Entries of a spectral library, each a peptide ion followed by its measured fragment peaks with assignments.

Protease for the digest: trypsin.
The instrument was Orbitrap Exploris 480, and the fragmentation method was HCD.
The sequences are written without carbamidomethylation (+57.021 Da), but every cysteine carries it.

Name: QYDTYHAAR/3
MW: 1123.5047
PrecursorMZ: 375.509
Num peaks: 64
110.071 66 immonium H
112.087 6 immonium R-NH3
116.071 4
120.081 34
124.040 3
129.066 4
129.102 39
130.086 18
136.076 100 immonium Y
144.066 6
147.113 62
153.066 5
158.092 10 y1-NH3
173.128 16
175.119 57 y1
189.087 10 int(DT-CO)
191.118 9
195.088 8
201.123 34
202.086 9
209.103 6 int(HA)
217.082 7 int(DT)
219.113 5
227.630 53 y4++
229.119 3
231.114 4
237.123 10
242.187 4
246.124 8
246.156 13 y2
247.108 57
260.197 42
264.135 4 a2
266.635 3
274.120 4 b2-H2O
275.103 7 b2-NH3
279.098 4 int(YD)
301.130 5 int(YH)
309.162 16 y5++
317.193 57 y3
341.194 3
358.206 5
359.685 8 y6++
362.135 3
367.190 6
369.506 12 prec-H2O+++
389.146 6 b3-H2O
408.193 9 y7-H2O++
417.199 21 y7++
437.226 4 y4-NH3
446.166 3
454.252 55 y4
467.226 4
472.183 7
490.192 8 b4-H2O
532.262 19
547.335 4
603.299 15
617.315 18 y5
625.262 5
635.247 4
653.256 7 b5-H2O
718.360 5 y6
833.391 4 y7
Assignment confidence: 99%

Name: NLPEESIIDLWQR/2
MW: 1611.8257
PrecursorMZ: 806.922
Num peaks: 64
110.071 15
120.081 44
125.107 8
129.102 27
130.086 8
136.076 26
143.118 7
147.113 14
153.102 7
155.081 9
155.118 12
159.092 8 immonium W
173.092 9
175.119 28 y1
181.097 41
183.113 16 int(SI-H2O)
183.149 9 int(LP-CO)
185.129 8
199.108 34 int(PE-CO)
199.181 7
200.139 100 a2
201.087 7
201.124 18 int(SI)
209.103 9
211.144 8 int(LP)
215.139 9
227.103 56 int(PE)
228.135 18 b2
229.119 9 int(ID)
258.145 9
294.182 12
303.178 8 y2
325.188 8 b3
356.145 42 int(PEE)
375.224 7
385.257 7
423.224 15
425.167 17
443.177 20 int(PEES)
489.258 15 y3
522.293 8
528.268 11
538.251 13
546.288 10
556.261 10 int(PEESI)
602.341 45 y4
684.351 8 y11-H2O++
693.357 28 y11++
717.368 46 y5
830.452 68 y6
936.479 11
937.482 11
943.538 24 y7
1030.568 51 y8
1049.562 10
1050.566 11
1078.539 7
1124.679 15
1141.605 7 y9-H2O
1157.684 7
1159.611 55 y9
1237.770 9
1288.654 29 y10
1385.706 79 y11
Assignment confidence: 99%

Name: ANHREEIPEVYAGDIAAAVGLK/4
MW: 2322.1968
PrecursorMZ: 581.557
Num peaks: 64
115.086 6 int(AA-CO)
120.080 8
129.066 5 int(AG)
129.102 10 y1-H2O
130.086 6 y1-NH3
136.075 96 immonium Y
143.081 7 int(AA)
143.118 7
147.076 10
147.113 13 y1
157.133 32 int(IA-CO)
185.128 14 int(IA)
201.123 10 int(EV-CO)
207.113 7 int(YA-CO)
214.119 7 int(AAA)
227.103 26 int(PE)
228.134 4 int(AVG)
229.119 5 int(EV)
235.108 10 int(YA)
242.150 8 int(AAV)
244.093 11 int(AGD)
260.197 5 y2
292.129 5 int(YAG)
299.171 6 int(AAVG)
313.187 5 int(AAAV)
317.218 26 y3
326.171 27 int(PEV)
348.202 9
369.170 6 b6++
370.208 5
407.156 14 int(YAGD)
411.714 5
416.286 22 y4
425.712 17 b7++
450.179 6
474.238 15 b8++
483.292 5
487.323 29 y5
524.762 10
538.759 96 b9++
558.360 65 y6
574.296 16
579.288 5 b10-H2O++
579.785 7 b10-NH3++
588.293 88 b10++
629.397 100 y7
655.828 6
665.327 7
669.824 31 b11++
705.343 11 b12++
732.319 21
737.331 25 b6
742.480 13 y8
791.367 24 b14++
796.364 6
807.334 7
822.423 7 a7
850.415 85 b7
857.508 7 y9
914.529 17 y10
977.437 15
985.570 8 y11
1076.511 34 b9
1175.579 31 b10
Assignment confidence: 99%